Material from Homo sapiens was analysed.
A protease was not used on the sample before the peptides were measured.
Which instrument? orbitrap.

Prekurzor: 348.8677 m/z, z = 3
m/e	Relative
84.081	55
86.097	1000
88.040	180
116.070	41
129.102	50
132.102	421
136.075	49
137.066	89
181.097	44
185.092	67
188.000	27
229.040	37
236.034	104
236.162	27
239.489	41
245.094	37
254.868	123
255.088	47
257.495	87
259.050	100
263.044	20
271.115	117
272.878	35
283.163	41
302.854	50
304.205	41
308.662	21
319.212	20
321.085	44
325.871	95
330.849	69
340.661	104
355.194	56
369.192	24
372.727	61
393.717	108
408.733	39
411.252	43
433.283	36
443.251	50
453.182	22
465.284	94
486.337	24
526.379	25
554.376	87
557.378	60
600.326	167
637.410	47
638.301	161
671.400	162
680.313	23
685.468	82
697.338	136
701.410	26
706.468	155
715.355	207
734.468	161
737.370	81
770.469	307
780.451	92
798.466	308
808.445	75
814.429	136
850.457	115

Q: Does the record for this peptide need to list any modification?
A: The answer is yes: oxidation on M3.

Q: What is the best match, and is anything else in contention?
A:
  DPM[+15.9949]KARVVL (confidence 99%)

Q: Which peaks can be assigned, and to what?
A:
| m/z | ion |
|---|---|
| 86.097 | Imm-L/I |
| 132.102 | y1 |
| 715.355 | b6 |
| 88.040 | a1 |
| 600.326 | int PM[+15.9949]KAR |
| 697.338 | b6-H2O |
| 814.429 | b7 |
| 465.284 | y8++ |
| 685.468 | y6 |
| 185.092 | a2 |
| 557.378 | y5 |
| 84.081 | Imm-K-NH3 |
| 433.283 | y8-CH4SO++ |
| 486.337 | y4 |

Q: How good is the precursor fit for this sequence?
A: The m/z should be 348.8672 in theory, so the error is +1.5 ppm.

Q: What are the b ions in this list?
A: b6 and b7.

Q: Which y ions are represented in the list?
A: y1, y4, y5, y6 and y8.

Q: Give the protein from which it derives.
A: Signal recognition particle 9 kDa protein (SRP9, P49458), residues 21 to 29.